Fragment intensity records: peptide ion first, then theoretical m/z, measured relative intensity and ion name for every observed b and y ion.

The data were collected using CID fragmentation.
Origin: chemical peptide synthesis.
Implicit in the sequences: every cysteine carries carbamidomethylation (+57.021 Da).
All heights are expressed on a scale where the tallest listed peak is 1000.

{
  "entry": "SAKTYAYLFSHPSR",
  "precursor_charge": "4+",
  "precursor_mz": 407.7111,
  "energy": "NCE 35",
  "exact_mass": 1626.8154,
  "data": {"144.089": [1, "b3²⁺"],"159.076": [27, "b2"],"166.092": [5, "y4³⁺"],"175.119": [18, "y1"],"180.106": [14, "y3²⁺"],"195.103": [5, "y5³⁺"],"244.126": [27, "y6³⁺"],"248.635": [123, "y4²⁺"],"262.151": [76, "y2"],"276.145": [38, "b5²⁺"],"281.821": [196, "y7³⁺"],"287.171": [24, "b3"],"292.151": [76, "y5²⁺"],"311.663": [226, "b6²⁺"],"336.175": [369, "y8³⁺"],"359.204": [57, "y3"],"359.854": [66, "y9³⁺"],"365.685": [939, "y6²⁺"],"388.219": [87, "b4"],"393.195": [252, "b7²⁺"],"414.208": [10, "y10³⁺"],"422.227": [1000, "y7²⁺"],"423.880": [13, "b11³⁺"],"447.891": [9, "y11³⁺"],"449.737": [165, "b8²⁺"],"456.231": [19, "b12³⁺"],"490.589": [259, "y12³⁺"],"496.263": [38, "y4"],"503.759": [793, "y8²⁺"],"514.268": [42, "y13³⁺"],"523.271": [30, "b9²⁺"],"539.277": [110, "y9²⁺"],"551.282": [67, "b5"],"566.787": [7, "b10²⁺"],"583.295": [28, "y5"],"620.809": [6, "y10²⁺"],"622.320": [306, "b6"],"635.317": [8, "b11²⁺"],"671.333": [10, "y11²⁺"],"727.359": [2, "b13²⁺"],"730.363": [9, "y6"],"735.380": [11, "y12²⁺"],"770.899": [4, "y13²⁺"],"785.383": [137, "b7"],"843.447": [2, "y7"],"898.467": [3, "b8"]}
}

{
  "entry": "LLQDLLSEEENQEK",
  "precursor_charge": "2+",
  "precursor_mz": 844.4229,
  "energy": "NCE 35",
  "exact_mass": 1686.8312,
  "data": {"227.175": [1, "b2"],"276.155": [24, "y2"],"355.234": [29, "b3"],"404.214": [31, "y3"],"453.196": [55, "y7²⁺"],"470.261": [79, "b4"],"496.712": [2, "y8²⁺"],"518.257": [158, "y4"],"553.254": [4, "y9²⁺"],"583.345": [141, "b5"],"609.796": [1, "y10²⁺"],"647.299": [158, "y5"],"667.310": [2, "y11²⁺"],"696.429": [278, "b6"],"731.339": [211, "y12²⁺"],"776.342": [285, "y6"],"783.461": [89, "b7"],"787.881": [15, "y13²⁺"],"905.385": [266, "y7"],"912.504": [80, "b8"],"992.417": [1000, "y8"],"1041.546": [78, "b9"],"1105.501": [447, "y9"],"1170.589": [104, "b10"],"1218.585": [79, "y10"],"1284.632": [40, "b11"],"1333.612": [110, "y11"],"1412.690": [55, "b12"],"1461.670": [24, "y12"],"1541.733": [55, "b13"],"1574.754": [1, "y13"]}
}

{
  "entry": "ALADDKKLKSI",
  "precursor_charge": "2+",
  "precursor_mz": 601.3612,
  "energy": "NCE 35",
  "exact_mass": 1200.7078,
  "data": {"185.128": [68, "b2"],"219.134": [44, "y2"],"256.166": [32, "b3"],"307.661": [14, "b6²⁺"],"347.229": [78, "y3"],"358.755": [27, "y6²⁺"],"371.193": [44, "b4"],"416.269": [109, "y7²⁺"],"428.250": [7, "b8²⁺"],"460.313": [48, "y4"],"473.782": [81, "y8²⁺"],"486.219": [88, "b5"],"492.298": [1000, "b9²⁺"],"509.301": [546, "y9²⁺"],"535.814": [220, "b10²⁺"],"565.843": [153, "y10²⁺"],"588.408": [89, "y5"],"614.314": [29, "b6"],"716.503": [168, "y6"],"742.409": [90, "b7"],"831.530": [138, "y7"],"855.493": [183, "b8"],"946.557": [102, "y8"],"983.588": [77, "b9"],"1017.594": [166, "y9"],"1070.620": [6, "b10"],"1130.678": [2, "y10"]}
}

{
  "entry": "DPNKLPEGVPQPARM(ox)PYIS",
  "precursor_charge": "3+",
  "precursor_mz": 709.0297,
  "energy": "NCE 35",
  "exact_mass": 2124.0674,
  "data": {"213.087": [1, "b2"],"219.134": [7, "y2"],"228.116": [2, "b4²⁺"],"327.130": [3, "b3"],"333.184": [2, "b6²⁺"],"382.197": [3, "y3"],"426.217": [4, "b8²⁺"],"427.215": [3, "y7²⁺"],"455.225": [21, "b4"],"475.742": [132, "y8²⁺"],"475.751": [132, "b9²⁺"],"479.250": [92, "y4"],"524.277": [9, "b10²⁺"],"568.309": [36, "b5"],"588.298": [1000, "y10²⁺"],"588.306": [1000, "b11²⁺"],"626.285": [31, "y5"],"636.833": [252, "b12²⁺"],"665.362": [140, "b6"],"666.342": [33, "y12²⁺"],"672.351": [56, "b13²⁺"],"730.864": [4, "y13²⁺"],"750.402": [35, "b14²⁺"],"779.390": [69, "y14²⁺"],"782.387": [23, "y6"],"794.404": [11, "b7"],"823.920": [170, "b15²⁺"],"835.932": [46, "y15²⁺"],"851.426": [23, "b8"],"853.424": [13, "y7"],"872.446": [9, "b16²⁺"],"899.980": [9, "y16²⁺"],"950.476": [622, "y8"],"950.494": [622, "b9"],"953.978": [286, "b17²⁺"],"957.001": [17, "y17²⁺"],"1005.527": [5, "y18²⁺"],"1010.520": [59, "b18²⁺"],"1047.547": [4, "b10"],"1078.535": [10, "y9"],"1175.588": [59, "y10"],"1175.605": [59, "b11"],"1331.678": [1, "y12"],"1343.695": [1, "b13"],"1499.797": [1, "b14"]}
}

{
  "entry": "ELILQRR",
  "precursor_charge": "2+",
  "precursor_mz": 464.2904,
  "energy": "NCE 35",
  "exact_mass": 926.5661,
  "data": {"175.119": [210, "y1"],"243.134": [201, "b2"],"286.685": [58, "y4²⁺"],"331.220": [31, "y2"],"343.227": [117, "y5²⁺"],"356.218": [118, "b3"],"377.235": [7, "b6²⁺"],"399.769": [1000, "y6²⁺"],"459.279": [27, "y3"],"572.363": [131, "y4"],"597.361": [10, "b5"],"685.447": [88, "y5"],"753.462": [261, "b6"],"798.531": [44, "y6"]}
}

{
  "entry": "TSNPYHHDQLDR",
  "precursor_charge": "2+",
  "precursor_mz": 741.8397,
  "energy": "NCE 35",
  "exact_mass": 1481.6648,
  "data": {"290.146": [27, "y2"],"303.130": [13, "b3"],"392.191": [33, "y6²⁺"],"400.183": [15, "b4"],"403.230": [40, "y3"],"460.720": [155, "y7²⁺"],"476.699": [2, "b8²⁺"],"531.289": [470, "y4"],"540.728": [8, "b9²⁺"],"542.252": [48, "y8²⁺"],"563.246": [49, "b5"],"590.778": [1000, "y9²⁺"],"646.315": [331, "y5"],"647.800": [409, "y10²⁺"],"654.784": [37, "b11²⁺"],"691.316": [122, "y11²⁺"],"700.305": [314, "b6"],"783.374": [760, "y6"],"837.364": [138, "b7"],"920.433": [544, "y7"],"952.391": [329, "b8"],"1080.449": [44, "b9"],"1083.497": [82, "y8"],"1180.549": [246, "y9"],"1193.533": [38, "b10"],"1294.592": [18, "y10"],"1308.560": [285, "b11"]}
}